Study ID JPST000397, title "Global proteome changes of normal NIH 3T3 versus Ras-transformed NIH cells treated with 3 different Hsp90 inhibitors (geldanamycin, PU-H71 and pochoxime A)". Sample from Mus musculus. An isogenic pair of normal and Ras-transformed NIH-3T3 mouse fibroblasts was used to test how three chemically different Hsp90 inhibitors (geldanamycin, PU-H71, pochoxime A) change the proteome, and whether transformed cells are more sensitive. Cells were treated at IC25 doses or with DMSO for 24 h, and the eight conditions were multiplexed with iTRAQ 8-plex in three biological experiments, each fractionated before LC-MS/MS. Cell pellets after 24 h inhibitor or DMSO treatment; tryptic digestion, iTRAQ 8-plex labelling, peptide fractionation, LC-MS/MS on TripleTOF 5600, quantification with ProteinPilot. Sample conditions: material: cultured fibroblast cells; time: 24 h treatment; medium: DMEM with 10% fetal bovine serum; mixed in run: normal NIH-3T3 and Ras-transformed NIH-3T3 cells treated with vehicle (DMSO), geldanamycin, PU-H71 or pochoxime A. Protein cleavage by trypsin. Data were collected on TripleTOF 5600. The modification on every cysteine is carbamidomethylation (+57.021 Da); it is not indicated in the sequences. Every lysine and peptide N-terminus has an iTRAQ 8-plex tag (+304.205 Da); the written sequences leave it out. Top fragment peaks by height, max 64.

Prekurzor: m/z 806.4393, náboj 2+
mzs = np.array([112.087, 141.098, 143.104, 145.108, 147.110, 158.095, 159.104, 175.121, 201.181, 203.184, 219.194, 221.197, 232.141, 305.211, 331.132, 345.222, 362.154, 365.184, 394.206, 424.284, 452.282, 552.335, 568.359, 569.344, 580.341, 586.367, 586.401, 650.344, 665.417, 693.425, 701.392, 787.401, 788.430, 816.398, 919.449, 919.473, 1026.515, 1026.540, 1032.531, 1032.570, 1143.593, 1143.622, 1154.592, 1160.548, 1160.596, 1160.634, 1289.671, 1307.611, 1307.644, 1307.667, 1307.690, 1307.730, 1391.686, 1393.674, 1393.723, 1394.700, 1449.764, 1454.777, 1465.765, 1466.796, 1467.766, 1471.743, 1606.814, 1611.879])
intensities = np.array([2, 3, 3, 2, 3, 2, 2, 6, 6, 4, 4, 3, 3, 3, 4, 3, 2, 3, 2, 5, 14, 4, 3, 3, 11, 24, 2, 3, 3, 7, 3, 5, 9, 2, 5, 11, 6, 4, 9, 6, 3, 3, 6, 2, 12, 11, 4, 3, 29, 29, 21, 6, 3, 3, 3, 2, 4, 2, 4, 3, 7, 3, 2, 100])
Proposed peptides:
1. FQIMSDQIIGR (99%)
PTMs: only the fixed ones
Calculated mass: 1610.8757 Da
Mass error: -7.2 ppm
Backbone bonds with an ion: 10 of 10
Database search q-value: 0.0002
Species: Mus musculus
Observed mass: 1610.864 Da
Fragment matches:
mz,ion
1611.879,precursor+
586.367,y5+
452.282,b1+
1160.596,y10+
919.473,y8+
580.341,b2+
788.430,y7+
693.425,b3+
1032.570,y9+
175.121,y1+
1026.515,b6+
1154.592,b7+
424.284,a1+
552.335,a2+
232.141,y2+
1143.593,y10-NH3+
569.344,y5-NH3+
305.211,whole tag
345.222,y3+
665.417,a3+
701.392,y6+
112.087,Imm-R-NH3
158.095,y1-NH3+